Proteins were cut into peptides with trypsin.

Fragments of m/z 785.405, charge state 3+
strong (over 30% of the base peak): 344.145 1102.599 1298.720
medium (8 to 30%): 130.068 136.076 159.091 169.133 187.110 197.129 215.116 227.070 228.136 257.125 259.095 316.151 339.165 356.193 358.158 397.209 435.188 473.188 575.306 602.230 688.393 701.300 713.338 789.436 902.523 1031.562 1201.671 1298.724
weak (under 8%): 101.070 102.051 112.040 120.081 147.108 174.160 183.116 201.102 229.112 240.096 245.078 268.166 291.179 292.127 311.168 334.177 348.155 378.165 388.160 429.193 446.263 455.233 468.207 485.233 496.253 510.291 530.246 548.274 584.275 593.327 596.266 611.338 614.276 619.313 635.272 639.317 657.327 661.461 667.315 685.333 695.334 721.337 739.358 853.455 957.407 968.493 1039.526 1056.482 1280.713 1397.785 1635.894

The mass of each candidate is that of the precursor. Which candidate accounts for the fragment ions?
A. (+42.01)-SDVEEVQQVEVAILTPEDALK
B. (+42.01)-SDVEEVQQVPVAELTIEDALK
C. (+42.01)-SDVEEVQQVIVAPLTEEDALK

Candidate B. b and y ions matched: 11 for A, 17 for B and 12 for C.

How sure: 0.99
Marked peaks:
* 446.26 = y(4)
* 575.31 = y(5) +E
* 688.39 = y(6) +I
* 789.44 = y(7) +T
* 902.52 = y(8) +L
* 1031.56 = y(9) +E
* 1102.60 = y(10) +A
* 1201.67 = y(11) +V
* 1298.72 = y(12) +P
* 1397.79 = y(13) +V
* 245.08 = b(2) +(+42.01)-SD
* 344.15 = b(3) +V
* 473.19 = b(4) +E
* 602.23 = b(5) +E
* 701.30 = b(6) +V
* 957.41 = b(8) +QQ
* 1056.48 = b(9) +V
* 1280.71 = y(12)-H2O
* 1635.89 = y(15)-H2O
* 227.07 = b(2)-H2O
* 316.15 = a(3)
* 169.13 = int. VP-CO
* 197.13 = int. VP
* 228.14 = int. VQ
* 257.13 = int. QQ
* 259.10 = int. EE
* 268.17 = int. PVA
* 356.19 = int. VQQ
* 358.16 = int. VEE
* 397.21 = int. PVAE
* 485.23 = int. EVQQ
* 510.29 = int. PVAEL
* 611.34 = int. PVAELT
* 101.07 = immonium Q